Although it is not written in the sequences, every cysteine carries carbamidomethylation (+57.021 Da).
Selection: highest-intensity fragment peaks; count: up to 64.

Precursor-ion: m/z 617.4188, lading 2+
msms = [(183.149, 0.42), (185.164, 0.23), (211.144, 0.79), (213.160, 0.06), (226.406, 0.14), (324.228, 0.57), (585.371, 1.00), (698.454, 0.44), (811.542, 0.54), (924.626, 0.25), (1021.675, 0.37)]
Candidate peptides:
* VLPLIIPILSR - 0.99
Theoretical neutral mass: 1232.8220 Da | Error: +0.8 ppm | Bond coverage: 5 of 10 | Source protein: TOG domain-containing protein (LOC101246338, A0A3Q7G4A9) | Residues: 1919-1929 | Protein's organism: Solanum lycopersicum | Residues whose order the peaks leave open: V1-L2, P7-R11
Ions assigned:
ion	m/z
internal LP-CO	183.149
a2+	185.164
internal LP	211.144
b2+	213.160
internal LPL	324.228
y5+	585.371
y6+	698.454
y7+	811.542
y8+	924.626
y9+	1021.675

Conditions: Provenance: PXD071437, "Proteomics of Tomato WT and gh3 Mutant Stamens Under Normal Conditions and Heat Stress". Sample source (organism): Solanum lycopersicum. The protein sample was treated with trypsin for digestion. Run on Q Exactive.